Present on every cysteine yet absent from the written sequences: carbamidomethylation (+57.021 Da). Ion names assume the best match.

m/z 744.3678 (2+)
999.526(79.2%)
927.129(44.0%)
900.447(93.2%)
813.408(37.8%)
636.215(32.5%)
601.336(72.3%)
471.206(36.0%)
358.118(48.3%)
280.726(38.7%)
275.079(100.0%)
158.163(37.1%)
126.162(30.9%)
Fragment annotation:
601.34  y6+
813.41  y8+ +PD
900.45  y9+ +S
999.53  y10+ +V
275.08  b2+ +NC
358.12  b3-H2O+
471.21  b4-H2O+
Peptide call: NCTIVSPDAGGAK(ac)R 0.90
Modified residues: acetylation on K13; Chemical formula: C60H102N20O22S; Calculated mass: 1486.7198 Da; Matched intensity: 72%; Cleavages seen: 5 of 13; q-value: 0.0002; Measured neutral mass: 1486.721 Da; Order not fixed by the main ion series: N1-C2, T3-I4, P7-D8, A9-R14

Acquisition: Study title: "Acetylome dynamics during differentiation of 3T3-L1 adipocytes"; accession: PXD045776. The sample was taken from Mus musculus. Recorded for this sample: strain: 3T3-L1; material: differentiating adipocyte cells; extract: acetyl-lysine peptide immunoaffinity enrichment. Enzyme: trypsin. Instrument = Q Exactive HF.